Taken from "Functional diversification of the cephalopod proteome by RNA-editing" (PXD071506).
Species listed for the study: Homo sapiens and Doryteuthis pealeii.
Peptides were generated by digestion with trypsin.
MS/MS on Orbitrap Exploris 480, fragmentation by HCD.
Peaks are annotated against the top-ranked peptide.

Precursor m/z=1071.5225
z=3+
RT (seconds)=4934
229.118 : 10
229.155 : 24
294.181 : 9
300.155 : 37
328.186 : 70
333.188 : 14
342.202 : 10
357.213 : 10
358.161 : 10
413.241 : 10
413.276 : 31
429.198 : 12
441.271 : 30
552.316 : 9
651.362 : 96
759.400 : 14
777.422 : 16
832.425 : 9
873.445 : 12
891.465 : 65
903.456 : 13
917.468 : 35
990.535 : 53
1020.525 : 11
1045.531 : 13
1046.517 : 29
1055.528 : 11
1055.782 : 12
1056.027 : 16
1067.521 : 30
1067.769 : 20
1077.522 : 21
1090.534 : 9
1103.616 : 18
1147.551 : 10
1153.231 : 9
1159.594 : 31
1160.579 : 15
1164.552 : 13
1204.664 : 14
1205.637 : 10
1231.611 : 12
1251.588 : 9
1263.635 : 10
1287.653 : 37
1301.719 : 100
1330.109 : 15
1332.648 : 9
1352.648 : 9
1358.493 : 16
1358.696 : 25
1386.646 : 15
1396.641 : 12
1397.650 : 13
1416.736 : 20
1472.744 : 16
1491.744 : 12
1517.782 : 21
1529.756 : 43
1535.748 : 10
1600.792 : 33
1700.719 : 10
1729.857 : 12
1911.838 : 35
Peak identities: 1301.719 is y12 | 651.362 is y12^2 | 328.186 is b3 | 891.465 is y8 | 990.535 is y9 | 1911.838 is b16 | 413.276 is a4 | 441.271 is b4 | 1517.782 is y14 | 1416.736 is y13 | 1103.616 is y10 | 777.422 is y7 | 1386.646 is y24^2 | 1330.109 is y23^2 | 333.188 is y3 | 759.400 is y14^2 | 1204.664 is y11 | 1164.552 is b9 | 229.118 is DI internal | 342.202 is DII internal | 1090.534 is y20^2 | 552.316 is y10^2 | 1251.588 is b10
Suggested sequence: LVDIIC(+119.00)EKMSESLDTDPTLVNSQTKGTR
Certainty: 85%
Calculated mass: 3211.5411 Da | Precursor mass error: +1.4 ppm | Bonds covered: 15 of 27 | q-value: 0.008 | Residues the ladder does not order: L1-D3, C6-K8, E11-D14, S22-K25, G26-R28